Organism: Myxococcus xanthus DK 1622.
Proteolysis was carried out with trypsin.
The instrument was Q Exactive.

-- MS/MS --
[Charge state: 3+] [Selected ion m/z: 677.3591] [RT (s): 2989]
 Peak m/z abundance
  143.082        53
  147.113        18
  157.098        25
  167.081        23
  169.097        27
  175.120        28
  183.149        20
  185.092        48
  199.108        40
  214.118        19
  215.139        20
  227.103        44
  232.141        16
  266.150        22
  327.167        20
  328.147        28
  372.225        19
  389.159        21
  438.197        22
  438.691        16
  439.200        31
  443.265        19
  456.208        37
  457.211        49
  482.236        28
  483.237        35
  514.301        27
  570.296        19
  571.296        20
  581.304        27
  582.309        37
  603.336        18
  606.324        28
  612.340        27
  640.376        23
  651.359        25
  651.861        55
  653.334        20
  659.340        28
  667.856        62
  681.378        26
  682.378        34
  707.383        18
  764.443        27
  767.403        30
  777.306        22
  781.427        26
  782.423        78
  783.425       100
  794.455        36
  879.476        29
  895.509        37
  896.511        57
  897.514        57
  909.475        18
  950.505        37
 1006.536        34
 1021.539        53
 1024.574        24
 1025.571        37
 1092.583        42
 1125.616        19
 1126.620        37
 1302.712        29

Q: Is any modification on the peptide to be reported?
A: None to report.

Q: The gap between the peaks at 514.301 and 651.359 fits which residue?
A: The gap comes to 137.058. The residue that fits is histidine (H), residue mass 137.059.

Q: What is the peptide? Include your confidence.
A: AAAPSVGSSPLAAADIHAAGPAK, 0.99

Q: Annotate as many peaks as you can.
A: y1 147.113; y4 372.225; y5 443.265; y6 514.301; y7 651.359; y8 764.443; y9 879.476; y10 950.505; y11 1021.539; y12 1092.583; y13^2 603.336; y14 1302.712; y14^2 651.861; y17^2 767.403; y20^3 606.324; b2 143.082; b3 214.118; AAPS internal 327.167